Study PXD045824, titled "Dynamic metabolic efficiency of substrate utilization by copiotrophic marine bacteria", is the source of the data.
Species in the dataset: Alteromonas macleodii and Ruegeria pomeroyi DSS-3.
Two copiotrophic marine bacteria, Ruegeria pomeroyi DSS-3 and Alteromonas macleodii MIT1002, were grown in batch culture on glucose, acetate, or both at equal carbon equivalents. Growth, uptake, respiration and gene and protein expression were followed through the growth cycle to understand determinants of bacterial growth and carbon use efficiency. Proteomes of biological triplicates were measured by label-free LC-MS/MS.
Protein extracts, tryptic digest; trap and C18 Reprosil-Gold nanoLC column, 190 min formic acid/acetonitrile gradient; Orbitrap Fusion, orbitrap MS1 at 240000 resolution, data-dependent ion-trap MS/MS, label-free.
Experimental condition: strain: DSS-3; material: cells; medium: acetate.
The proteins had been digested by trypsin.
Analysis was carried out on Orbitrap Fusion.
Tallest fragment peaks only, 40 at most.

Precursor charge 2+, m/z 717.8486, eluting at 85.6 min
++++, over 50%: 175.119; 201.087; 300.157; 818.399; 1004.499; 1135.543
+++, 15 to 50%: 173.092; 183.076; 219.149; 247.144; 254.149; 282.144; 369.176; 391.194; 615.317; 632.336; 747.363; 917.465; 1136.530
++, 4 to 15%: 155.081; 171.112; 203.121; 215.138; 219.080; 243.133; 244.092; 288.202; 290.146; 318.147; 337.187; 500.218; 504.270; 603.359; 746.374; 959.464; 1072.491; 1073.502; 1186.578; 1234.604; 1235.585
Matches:
* EAVMSVADQITDR: 99%
Elemental formula: C58H99N17O23S; Calculated mass: 1433.6820 Da; Matched intensity: 77%; Species: Ruegeria pomeroyi
Fragment annotation: y1 = 175.119; y2 = 290.146; y3 = 391.194; y4 = 504.270; y5 = 632.336; y6 = 747.363; y7 = 818.399; y8 = 917.465; y9 = 1004.499; y10 = 1135.543; y11 = 1234.604; b2 = 201.087; b3 = 300.157; y5-NH3 = 615.317; b2-H2O = 183.076; b3-H2O = 282.144; b5-H2O = 500.218; a2 = 173.092; AV internal = 171.112; IT internal = 215.138; MS internal = 219.080; DQ internal = 244.092; VMS internal = 318.147